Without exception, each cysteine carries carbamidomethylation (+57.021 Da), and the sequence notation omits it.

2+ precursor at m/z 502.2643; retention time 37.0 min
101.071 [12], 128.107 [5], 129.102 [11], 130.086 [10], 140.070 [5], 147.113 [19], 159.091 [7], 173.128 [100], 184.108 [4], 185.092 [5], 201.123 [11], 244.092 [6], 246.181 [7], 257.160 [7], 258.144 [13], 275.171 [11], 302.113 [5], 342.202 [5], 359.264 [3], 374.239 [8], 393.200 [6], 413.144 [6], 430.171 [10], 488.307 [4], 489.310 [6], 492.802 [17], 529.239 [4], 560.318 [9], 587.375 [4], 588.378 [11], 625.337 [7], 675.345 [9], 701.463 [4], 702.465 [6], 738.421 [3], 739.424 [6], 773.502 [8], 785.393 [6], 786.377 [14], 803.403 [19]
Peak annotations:
| m/z | ion |
|---|---|
| 147.113 | y1 +K |
| 275.171 | y2 +Q |
| 374.239 | y3 +V |
| 560.318 | y4 +W |
| 675.345 | y5 +D |
| 803.403 | y6 +Q |
| 201.123 | b2 +SI |
| 129.102 | y1-H2O |
| 130.086 | y1-NH3 |
| 257.160 | y2-H2O |
| 258.144 | y2-NH3 |
| 785.393 | y6-H2O |
| 786.377 | y6-NH3 |
| 393.200 | y6-H2O++ |
| 173.128 | a2 |
| 244.092 | int. QD |
| 302.113 | int. DW |
| 430.171 | int. QDW |
| 529.239 | int. QDWV |
| 101.071 | Q immonium |
| 159.091 | W immonium |
Assignment: SIQDWVQK (prob. 99%)
Modified residues: none
Calculated mass: 1002.5134 Da
Matched intensity: 72%
Bonds covered: 6 of 7
Precursor neutral mass: 1002.514 Da
Stretches of unproven order: S1-I2

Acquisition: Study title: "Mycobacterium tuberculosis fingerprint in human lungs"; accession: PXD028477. The study covers Homo sapiens and Mycobacterium tuberculosis H37Rv. Recorded for this sample: material: exhaled breath condensate; extract: total protein, trypsin digest. The protease used was trypsin. Spectra were acquired on Q Exactive HF-X.